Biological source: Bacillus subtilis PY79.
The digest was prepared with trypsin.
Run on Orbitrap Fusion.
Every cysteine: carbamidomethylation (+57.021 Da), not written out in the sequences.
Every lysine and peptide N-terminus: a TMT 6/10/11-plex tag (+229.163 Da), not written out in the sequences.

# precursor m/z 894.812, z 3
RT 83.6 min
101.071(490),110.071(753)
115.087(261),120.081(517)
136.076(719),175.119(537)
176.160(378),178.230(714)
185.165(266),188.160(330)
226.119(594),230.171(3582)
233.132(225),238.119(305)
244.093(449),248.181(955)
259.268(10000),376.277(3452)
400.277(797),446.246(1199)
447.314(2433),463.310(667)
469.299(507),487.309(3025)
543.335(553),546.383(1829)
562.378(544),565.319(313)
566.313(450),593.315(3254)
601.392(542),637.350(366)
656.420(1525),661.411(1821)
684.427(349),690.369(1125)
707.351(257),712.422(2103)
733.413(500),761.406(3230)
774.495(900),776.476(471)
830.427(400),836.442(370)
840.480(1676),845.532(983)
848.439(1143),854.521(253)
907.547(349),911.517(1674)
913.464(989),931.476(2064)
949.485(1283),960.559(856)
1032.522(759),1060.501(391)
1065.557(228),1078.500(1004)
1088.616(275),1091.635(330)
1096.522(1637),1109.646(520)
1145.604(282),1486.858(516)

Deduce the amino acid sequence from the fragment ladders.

Neutral mass 2681.414 Da (precursor m/z 894.812, 3+).

Starting from water plus a proton (19.018), the y series reads from the C-terminus:
y1 376.277: +357.259 = K(+229.16)
y2 447.314: +71.037 = A
y3 546.383: +99.069 = V
y4 661.411: +115.028 = D
y5 774.495: +113.084 = L/I
y6 845.532: +71.037 = A
y7 960.559: +115.027 = D
y8 1088.616: +128.057 = Q
MH+ exceeds the last y ion by 1593.81, corresponding to residues left unassigned

b ladder from the N-terminus, baseline proton = 1.007:
b2 446.246: +445.239 = a mass that would fit D + T, or E + S, after taking off the terminal +229.16
b3 593.315: +147.069 = F
b4 690.369: +97.054 = P
b5 761.406: +71.037 = A
b6 848.439: +87.033 = S
b7 949.485: +101.046 = T
b8 1096.522: +147.037 = M(+15.99)

The complement of y 1088.616 lies 498.29 from b 1096.522: residues left unassigned

That gives (445.239 Da)FPASTM(ox)(498.29 Da)QDALDVAK; these steps do not settle the rest. Any L could be I.

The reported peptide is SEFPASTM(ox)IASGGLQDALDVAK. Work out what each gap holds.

445.239: (tmt)-SE, 445.238 by calculation
498.29: IASGGL, 498.280 by calculation
The whole peptide comes to 2681.399 Da, against 2681.414 measured.

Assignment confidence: 0.90
Annotated peaks: {"y1": 376.277, "y2": 447.314, "y3": 546.383, "y4": 661.411, "y5": 774.495, "y6": 845.532, "y7": 960.559, "y8": 1088.616, "b2": 446.246, "b3": 593.315, "b4": 690.369, "b5": 761.406, "b6": 848.439, "b7": 949.485, "b8": 1096.522, "b6-18": 830.427, "b7-18": 931.476, "b8-64": 1032.522, "b9-64": 1145.604, "a3": 565.319, "a5": 733.413, "QD internal": 244.093, "imm(Q)": 101.071, "imm(F)": 120.081, "whole tag": 230.171}
Likely also present: LEALPTATTLAEYSSQDVVSK, charge 3, m/z 894.50; its peaks: y2 463.310, b3 543.335, y3 562.378, b4 656.420, y5 776.476, b6 854.521